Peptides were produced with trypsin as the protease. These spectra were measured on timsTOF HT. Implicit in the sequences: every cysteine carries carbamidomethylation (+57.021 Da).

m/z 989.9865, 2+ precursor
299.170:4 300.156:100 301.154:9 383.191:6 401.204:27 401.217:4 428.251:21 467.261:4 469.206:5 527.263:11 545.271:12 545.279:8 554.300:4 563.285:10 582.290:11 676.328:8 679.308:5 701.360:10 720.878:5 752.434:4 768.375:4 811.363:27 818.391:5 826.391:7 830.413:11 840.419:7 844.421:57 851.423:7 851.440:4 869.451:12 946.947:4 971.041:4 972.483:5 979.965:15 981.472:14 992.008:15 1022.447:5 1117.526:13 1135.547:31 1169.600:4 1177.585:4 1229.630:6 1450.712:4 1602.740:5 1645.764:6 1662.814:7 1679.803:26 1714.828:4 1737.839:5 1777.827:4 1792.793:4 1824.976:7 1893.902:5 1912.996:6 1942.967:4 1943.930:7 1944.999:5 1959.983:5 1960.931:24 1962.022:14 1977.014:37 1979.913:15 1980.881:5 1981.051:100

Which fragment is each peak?
300.156 (y3), 383.191 (y4-H2O), 401.204 (y4), 469.206 (b4), 545.271 (internal PAFQT), 554.300 (a5), 582.290 (b5), 676.328 (y6), 679.308 (b6-NH3), 811.363 (b7), 844.421 (y8), 981.472 (prec-NH3++), 1022.447 (b9), 1117.526 (b10-H2O), 1135.547 (b10), 1450.712 (b13), 1679.803 (b15), 1714.828 (y16)

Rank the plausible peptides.
1) TYGFLNDPNLPAFQTPPS 0.99

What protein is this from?
Capsid and scaffold protein (A0A6M4B771, Pseudomonas phage), residues 207 to 224.

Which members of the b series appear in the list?
b4, b5, b7, b9, b10, b13 and b15.

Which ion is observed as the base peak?
That's y3 at m/z 300.156, in other words the last 3 residues (PPS), charge 1+.

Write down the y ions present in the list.
y3, y4, y6, y8 and y16.